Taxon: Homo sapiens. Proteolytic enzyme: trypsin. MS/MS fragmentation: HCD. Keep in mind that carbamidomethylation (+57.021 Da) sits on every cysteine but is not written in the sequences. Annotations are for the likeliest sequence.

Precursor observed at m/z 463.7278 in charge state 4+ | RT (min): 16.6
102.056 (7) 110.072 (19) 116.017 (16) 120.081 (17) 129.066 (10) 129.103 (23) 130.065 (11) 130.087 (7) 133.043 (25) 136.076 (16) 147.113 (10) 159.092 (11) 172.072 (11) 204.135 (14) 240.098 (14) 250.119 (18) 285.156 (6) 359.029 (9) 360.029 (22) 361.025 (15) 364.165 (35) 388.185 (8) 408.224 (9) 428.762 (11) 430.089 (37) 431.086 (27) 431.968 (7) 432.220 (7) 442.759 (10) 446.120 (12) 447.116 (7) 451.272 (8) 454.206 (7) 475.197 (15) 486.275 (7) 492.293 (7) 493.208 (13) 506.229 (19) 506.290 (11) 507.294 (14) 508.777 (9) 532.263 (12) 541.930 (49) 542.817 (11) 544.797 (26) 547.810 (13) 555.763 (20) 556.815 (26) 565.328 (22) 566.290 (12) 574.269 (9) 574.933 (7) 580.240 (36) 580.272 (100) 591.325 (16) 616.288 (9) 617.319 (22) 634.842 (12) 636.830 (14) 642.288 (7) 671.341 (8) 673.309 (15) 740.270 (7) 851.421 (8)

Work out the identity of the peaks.
  147.113 y1 +K
  204.135 y2 +G
  364.165 y3 +C
  493.208 y4 +E
  580.240 y5 +S
  740.270 y6 +C
  541.930 y13+++
  580.272 y14+++ +D
  506.290 b8++
  556.815 b9++ +T
  636.830 b10++ +C
  129.103 y1-H2O
  130.087 y1-NH3
  475.197 y4-H2O
  547.810 b9-H2O++
  671.341 b11-H2O++
  102.056 imm(E)
  133.043 imm(C(cam))
  136.076 imm(Y)

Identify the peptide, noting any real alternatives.
IDIRPRPYTCSECGK
Probability correct: 99%

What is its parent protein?
Zinc finger protein 749 (ZNF749, O43361), residues 476 to 490.

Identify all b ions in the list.
b8, b9 and b10.

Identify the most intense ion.
m/z 580.272: y14+++, the last 14 residues (DIRPRPYTCSECGK), charge 3+.